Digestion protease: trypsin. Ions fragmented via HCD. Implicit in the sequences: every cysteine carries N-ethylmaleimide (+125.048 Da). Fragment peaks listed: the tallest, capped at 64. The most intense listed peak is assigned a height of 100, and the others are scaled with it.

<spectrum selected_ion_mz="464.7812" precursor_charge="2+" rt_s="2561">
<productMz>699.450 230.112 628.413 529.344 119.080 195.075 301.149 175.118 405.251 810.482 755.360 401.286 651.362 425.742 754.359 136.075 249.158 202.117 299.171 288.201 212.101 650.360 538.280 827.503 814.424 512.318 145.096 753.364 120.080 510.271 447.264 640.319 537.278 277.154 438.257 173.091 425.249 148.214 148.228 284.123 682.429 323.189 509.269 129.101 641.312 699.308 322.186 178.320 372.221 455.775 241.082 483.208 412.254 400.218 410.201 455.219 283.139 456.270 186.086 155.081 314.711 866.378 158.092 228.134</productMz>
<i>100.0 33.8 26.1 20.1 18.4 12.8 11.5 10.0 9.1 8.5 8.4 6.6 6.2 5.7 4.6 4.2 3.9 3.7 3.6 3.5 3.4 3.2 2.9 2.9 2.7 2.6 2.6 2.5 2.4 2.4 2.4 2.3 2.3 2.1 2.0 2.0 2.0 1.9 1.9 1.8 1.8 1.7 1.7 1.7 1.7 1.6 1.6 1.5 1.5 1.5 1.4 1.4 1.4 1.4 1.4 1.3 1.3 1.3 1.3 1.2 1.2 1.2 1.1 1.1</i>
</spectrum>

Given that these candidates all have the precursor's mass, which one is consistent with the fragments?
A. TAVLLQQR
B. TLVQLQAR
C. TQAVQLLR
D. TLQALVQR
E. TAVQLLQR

C, namely TQAVQLLR. Matching b and y ions: 3 for A, 2 for B, 11 for C, 2 for D and 5 for E.

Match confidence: 99%
Explained peaks:
  175.118 y(1)
  288.201 y(2)
  401.286 y(3)
  529.344 y(4)
  628.413 y(5)
  314.711 y(5)(2+)
  699.450 y(6)
  827.503 y(7)
  230.112 b(2)
  301.149 b(3)
  400.218 b(4)
  158.092 y(1)-NH3
  512.318 y(4)-NH3
  682.429 y(6)-NH3
  810.482 y(7)-NH3
  212.101 b(2)-H2O
  283.139 b(3)-H2O
  284.123 b(3)-NH3
  510.271 b(5)-H2O
  202.117 a(2)
  372.221 a(4)
  455.775 precursor-H2O(2+)
  456.270 precursor-NH3(2+)
  228.134 int. VQ
  299.171 int. QAV
  412.254 int. AVQL